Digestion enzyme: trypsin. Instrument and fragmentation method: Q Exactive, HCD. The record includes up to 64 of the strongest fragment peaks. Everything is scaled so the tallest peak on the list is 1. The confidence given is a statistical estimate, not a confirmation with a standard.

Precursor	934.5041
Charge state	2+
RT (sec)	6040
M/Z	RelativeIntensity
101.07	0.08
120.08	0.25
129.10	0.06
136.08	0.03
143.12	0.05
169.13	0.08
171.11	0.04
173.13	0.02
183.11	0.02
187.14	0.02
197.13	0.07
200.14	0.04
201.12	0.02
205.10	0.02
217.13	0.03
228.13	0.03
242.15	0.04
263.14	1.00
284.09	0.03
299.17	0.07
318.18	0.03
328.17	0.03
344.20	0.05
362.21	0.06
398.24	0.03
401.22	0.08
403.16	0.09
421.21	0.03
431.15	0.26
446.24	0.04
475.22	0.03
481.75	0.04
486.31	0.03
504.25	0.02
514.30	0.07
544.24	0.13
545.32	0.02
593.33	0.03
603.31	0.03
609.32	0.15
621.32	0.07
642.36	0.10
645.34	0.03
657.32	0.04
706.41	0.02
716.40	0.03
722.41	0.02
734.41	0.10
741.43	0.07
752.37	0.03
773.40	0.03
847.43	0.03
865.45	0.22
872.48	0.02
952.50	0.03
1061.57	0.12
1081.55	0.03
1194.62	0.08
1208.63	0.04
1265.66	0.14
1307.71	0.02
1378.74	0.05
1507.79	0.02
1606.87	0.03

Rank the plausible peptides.
KYETVIMPVFGIQVPF (confidence 99%)

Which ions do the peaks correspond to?
101.07 Imm-Q
120.08 Imm-F
136.08 Imm-Y
143.12 int GI-CO
169.13 int PV-CO
171.11 int GI
173.13 int TV-CO
183.11 int TV-H2O
197.13 int PV
200.14 int QV-CO
201.12 int TV
205.10 int FG
228.13 int QV
242.15 int IQ
263.14 y2
299.17 int GIQ
318.18 int FGI
328.17 int MPV
344.20 y3-H2O
362.21 y3
398.24 int GIQV
401.22 int PVFG
421.21 b3
446.24 int FGIQ
481.75 b8 2+
504.25 b4-H2O
514.30 int PVFGI
593.33 a5
603.31 b5-H2O
621.32 b5
642.36 int PVFGIQ
706.41 a6
716.40 b6-H2O
734.41 b6
847.43 b7-H2O
865.45 b7
1061.57 b9
1208.63 b10
1265.66 b11
1378.74 b12

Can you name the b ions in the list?
b3, b5, b6, b7, b8, b9, b10, b11 and b12.

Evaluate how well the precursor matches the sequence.
Theoretical m/z = 934.5050, thus error = -0.9 ppm.

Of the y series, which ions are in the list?
y2 and y3.

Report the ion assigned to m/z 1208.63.
m/z 1208.63 is identified as b10, representing the first 10 residues (KYETVIMPVF), charge 1+.